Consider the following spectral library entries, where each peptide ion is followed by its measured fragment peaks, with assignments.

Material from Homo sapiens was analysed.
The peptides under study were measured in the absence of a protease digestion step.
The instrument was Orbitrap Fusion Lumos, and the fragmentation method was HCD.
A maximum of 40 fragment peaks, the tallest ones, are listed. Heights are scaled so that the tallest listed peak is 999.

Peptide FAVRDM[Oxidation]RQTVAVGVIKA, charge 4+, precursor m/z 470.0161
120.081	240	Imm-F
123.117	51	?
129.102	586	?
136.076	182	?
178.255	999	?
178.265	197	?
184.073	138	?
202.107	71	?
218.150	130	y2
226.154	65	?
242.186	63	?
244.129	189	?
244.165	161	y5(2+)
284.682	53	?
285.184	64	y6-NH3(2+)
312.714	56	?
313.216	79	?
331.233	100	y3
365.203	50	?
374.522	70	b9(3+)
375.205	58	?
392.244	51	?
397.931	185	?
399.234	102	?
446.727	76	b7(2+)
453.200	146	?
466.265	66	?
487.323	226	y5
534.301	49	?
557.314	84	?
561.278	121	b9(2+)
562.297	228	?
586.391	49	y6
596.816	98	?
610.814	141	b10(2+)
614.332	161	?
632.334	152	?
646.332	436	b11(2+)
724.375	53	b13(2+)
729.397	88	?
ID confidence: 99%